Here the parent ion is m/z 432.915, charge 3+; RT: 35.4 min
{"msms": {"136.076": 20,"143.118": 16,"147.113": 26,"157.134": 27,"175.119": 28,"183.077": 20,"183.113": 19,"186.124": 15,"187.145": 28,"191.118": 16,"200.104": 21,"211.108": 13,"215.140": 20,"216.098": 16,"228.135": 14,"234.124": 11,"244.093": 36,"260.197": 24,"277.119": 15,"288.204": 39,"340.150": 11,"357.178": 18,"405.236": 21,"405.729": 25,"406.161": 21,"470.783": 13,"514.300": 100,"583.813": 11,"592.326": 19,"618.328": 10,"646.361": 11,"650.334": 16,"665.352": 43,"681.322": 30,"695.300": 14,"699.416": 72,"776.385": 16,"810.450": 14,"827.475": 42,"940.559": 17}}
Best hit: LNELQGKPELR 0.99
Mods: none
Theoretical neutral mass: 1295.7197 Da
Matched intensity: 55%
Cleavages seen: 8 of 10
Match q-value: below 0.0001
Source protein: p53 and DNA damage-regulated protein 1 (pdrg1, Q566S5)
Location: 100-110
Measured neutral mass: 1295.723 Da
Residues whose order the peaks leave open: G6-K7, P8-E9
Peak annotations: 175.119 (y1); 186.124 (GK internal); 211.108 (b2-NH3); 216.098 (NE-CO internal); 228.135 (b2); 244.093 (NE internal); 288.204 (y2); 340.150 (b3-NH3); 357.178 (b3); 405.236 (y7-H2O²⁺); 405.729 (y7-NH3²⁺); 470.783 (y8²⁺); 514.300 (y4); 583.813 (y10-NH3²⁺); 592.326 (y10²⁺); 699.416 (y6); 810.450 (y7-NH3); 827.475 (y7); 940.559 (y8)

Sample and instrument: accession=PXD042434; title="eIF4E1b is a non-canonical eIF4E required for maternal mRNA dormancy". Organism of origin: Danio rerio. Proteins were digested with trypsin. Fragmented by HCD.